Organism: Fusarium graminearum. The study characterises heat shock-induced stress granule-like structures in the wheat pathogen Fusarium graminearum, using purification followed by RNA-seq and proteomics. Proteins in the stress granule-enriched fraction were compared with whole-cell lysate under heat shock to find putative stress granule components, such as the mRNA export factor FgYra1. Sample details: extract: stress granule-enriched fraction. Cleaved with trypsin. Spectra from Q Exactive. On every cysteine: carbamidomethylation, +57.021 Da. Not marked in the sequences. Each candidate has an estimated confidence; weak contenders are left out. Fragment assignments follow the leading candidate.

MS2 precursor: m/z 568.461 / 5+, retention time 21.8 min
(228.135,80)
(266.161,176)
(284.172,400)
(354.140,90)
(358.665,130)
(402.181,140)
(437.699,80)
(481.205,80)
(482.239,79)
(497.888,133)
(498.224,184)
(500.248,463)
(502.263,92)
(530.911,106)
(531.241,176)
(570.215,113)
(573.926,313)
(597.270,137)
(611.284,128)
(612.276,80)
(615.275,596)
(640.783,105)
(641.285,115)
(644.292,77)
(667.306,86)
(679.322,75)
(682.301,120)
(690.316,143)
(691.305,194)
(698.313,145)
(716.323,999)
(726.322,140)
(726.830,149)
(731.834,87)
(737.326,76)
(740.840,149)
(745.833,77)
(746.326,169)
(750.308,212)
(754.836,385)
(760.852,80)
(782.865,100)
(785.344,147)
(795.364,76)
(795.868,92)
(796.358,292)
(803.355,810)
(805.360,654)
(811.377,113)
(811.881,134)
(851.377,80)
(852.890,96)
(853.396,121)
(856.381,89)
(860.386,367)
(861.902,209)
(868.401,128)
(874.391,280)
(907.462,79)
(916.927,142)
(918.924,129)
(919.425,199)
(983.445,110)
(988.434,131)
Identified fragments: 284.172 [y2 +HK], 500.248 [y4 +SE], 615.275 [y5 +D], 716.323 [y6 +T], 358.665 [y6++], 803.355 [y7 +S], 402.181 [y7++], 874.391 [y8 +A], 437.699 [y8++], 988.434 [y9 +N], 856.381 [b9], 679.322 [b20+++], 266.161 [y2-H2O], 482.239 [y4-H2O], 597.270 [y5-H2O], 698.313 [y6-H2O], 785.344 [y7-H2O], 983.445 [y18-NH3++], 737.326 [b8-H2O], 746.326 [b15-H2O++], 795.868 [b16-H2O++], 796.358 [b16-NH3++], 860.386 [b17-H2O++], 916.927 [b18-H2O++], 228.135 [int. QV], 354.140 [int. SEH], 481.205 [int. HDVE]
Peptide matches:
- GATGTETHTSQVSHDVELNASTDSEHK (high, 90%)
Modified residues: none
Molecular formula: C114H180N36O49
Calculated monoisotopic mass: 2837.2700 Da
Bonds covered: 8 of 26
Protein match: Signal recognition particle receptor subunit beta (FUG_LOCUS323919, A0A2H3FMB3)
Species: Gibberella zeae
Neutral mass: 2837.269 Da
Order taken from the database: G1-T9, S10-L18, S24-E25, H26-K27